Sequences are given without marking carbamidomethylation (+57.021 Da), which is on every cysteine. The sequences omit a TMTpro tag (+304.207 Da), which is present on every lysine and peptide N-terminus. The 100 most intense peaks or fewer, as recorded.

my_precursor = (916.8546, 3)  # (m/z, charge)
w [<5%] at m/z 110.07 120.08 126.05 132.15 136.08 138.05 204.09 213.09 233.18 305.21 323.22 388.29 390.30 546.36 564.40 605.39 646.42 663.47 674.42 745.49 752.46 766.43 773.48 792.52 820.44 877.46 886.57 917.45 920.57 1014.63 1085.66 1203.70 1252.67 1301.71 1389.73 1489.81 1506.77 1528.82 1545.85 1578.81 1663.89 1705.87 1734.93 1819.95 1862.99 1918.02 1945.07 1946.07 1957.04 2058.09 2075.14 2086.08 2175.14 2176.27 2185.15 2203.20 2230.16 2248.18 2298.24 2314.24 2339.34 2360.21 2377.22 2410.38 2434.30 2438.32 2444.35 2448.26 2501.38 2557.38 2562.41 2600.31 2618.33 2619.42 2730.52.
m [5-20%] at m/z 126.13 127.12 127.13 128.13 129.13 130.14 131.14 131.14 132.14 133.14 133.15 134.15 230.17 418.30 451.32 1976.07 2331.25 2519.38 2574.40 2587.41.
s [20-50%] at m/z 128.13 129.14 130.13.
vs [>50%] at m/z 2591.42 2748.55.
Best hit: LQQVLQAGCSRPWQEVLK (99%)
Theoretical neutral mass: 2747.5402 Da
Precursor error: +0.6 ppm
Share of listed intensity explained: 68%
Bonds covered: 13 of 17
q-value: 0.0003
From protein: Angiotensin-converting enzyme (Ace, P47820)
Position in protein: 575-592
Observed mass: 2747.542 Da
Residues whose order the peaks leave open: G8-R11, P12-W13
Annotation: 126.13 (reporter) | 127.12 (reporter) | 127.13 (reporter) | 128.13 (reporter) | 128.13 (reporter) | 129.13 (reporter) | 129.14 (reporter) | 130.13 (reporter) | 130.14 (reporter) | 131.14 (reporter) | 131.14 (reporter) | 132.14 (reporter) | 132.15 (reporter) | 133.14 (reporter) | 133.15 (reporter) | 134.15 (reporter) | 305.21 (tag ion) | 390.30 (a1) | 418.30 (b1) | 451.32 (y1) | 546.36 (b2) | 564.40 (y2) | 646.42 (a3) | 663.47 (y3) | 674.42 (b3) | 745.49 (a4) | 773.48 (b4) | 792.52 (y4) | 886.57 (b5) | 920.57 (y5) | 1014.63 (b6) | 1085.66 (b7) | 1203.70 (y7) | 1528.82 (b11-NH3) | 1545.85 (b11) | 1663.89 (y11) | 1734.93 (y12) | 1862.99 (y13) | 1957.04 (b14) | 1976.07 (y14) | 2058.09 (a15) | 2075.14 (y15) | 2086.08 (b15) | 2185.15 (b16) | 2203.20 (y16) | 2298.24 (b17) | 2314.24 (y17-NH3) | 2331.25 (y17) | 2748.55 (prec)

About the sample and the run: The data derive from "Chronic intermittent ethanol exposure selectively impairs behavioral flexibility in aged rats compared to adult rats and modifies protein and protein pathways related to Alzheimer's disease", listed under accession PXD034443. The sample was obtained from Rattus norvegicus. Recorded for this sample: material: hippocampus; time: young adult (8 weeks old at start); tmt mix: ethanol gavage and water gavage rats; fraction: 18. The proteins had been digested by trypsin. The peptides were measured on Q Exactive HF.